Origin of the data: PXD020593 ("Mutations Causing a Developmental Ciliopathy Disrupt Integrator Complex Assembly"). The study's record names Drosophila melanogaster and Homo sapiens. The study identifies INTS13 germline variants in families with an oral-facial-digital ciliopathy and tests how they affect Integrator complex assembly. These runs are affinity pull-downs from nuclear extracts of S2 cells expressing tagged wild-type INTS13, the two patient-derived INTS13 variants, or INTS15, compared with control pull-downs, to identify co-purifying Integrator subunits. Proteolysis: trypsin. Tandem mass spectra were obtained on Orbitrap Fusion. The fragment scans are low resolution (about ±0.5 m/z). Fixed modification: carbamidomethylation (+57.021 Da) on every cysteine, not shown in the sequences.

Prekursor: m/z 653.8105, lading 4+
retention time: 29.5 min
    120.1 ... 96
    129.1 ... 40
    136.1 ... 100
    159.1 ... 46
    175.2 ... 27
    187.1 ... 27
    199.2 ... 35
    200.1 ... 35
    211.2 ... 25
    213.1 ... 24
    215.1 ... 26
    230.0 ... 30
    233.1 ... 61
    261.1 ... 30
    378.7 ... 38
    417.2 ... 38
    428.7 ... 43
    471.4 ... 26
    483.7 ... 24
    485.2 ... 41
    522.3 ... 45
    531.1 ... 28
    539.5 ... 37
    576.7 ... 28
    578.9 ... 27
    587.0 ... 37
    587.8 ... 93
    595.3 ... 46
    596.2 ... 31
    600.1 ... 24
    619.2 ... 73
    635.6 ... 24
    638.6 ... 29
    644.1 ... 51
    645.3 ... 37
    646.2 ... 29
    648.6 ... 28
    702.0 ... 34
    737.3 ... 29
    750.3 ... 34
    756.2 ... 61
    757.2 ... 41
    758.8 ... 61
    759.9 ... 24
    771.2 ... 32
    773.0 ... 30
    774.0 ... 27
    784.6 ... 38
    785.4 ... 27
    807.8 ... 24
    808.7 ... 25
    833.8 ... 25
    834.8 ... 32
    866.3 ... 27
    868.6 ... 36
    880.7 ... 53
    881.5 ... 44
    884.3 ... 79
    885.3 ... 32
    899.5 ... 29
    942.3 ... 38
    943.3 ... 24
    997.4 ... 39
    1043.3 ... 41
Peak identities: y1+ +R 175.2, y4+ +AGN 417.2, y6+ +SD 619.2, y7+ +H 756.2, y7++ 378.7, y8+ +W 942.3, y9+ +T 1043.3, y9++ 522.3, y10++ +M 587.8, y11++ +L 644.1, y13++ +DN 758.8, y14++ +V 808.7, y14+++ 539.5, y21+++ 833.8, b2+ +LF 261.1, b6+ 771.2, b7+ +L 884.3, b7-H2O+ 866.3, a2+ 233.1, b8+ or b16++ 997.4, imm(F) 120.1, imm(W) 159.1, b7+ isotope 885.3, y8+ isotope 943.3
Proposed sequence: LFEDHELLVDNLMTWHSDAGNR
Certainty: confident
Next best: -
PTMs: none
Molecular formula: C114H170N32O37S
Precursor error: +0.1 ppm
Bonds covered: 14 of 21
Protein: LD06925p (pico, Q9VWB7)
Observed mass: 2611.213 Da
Order not shown by the fragments: E3-E6, D10-N11, S17-D18, A19-N21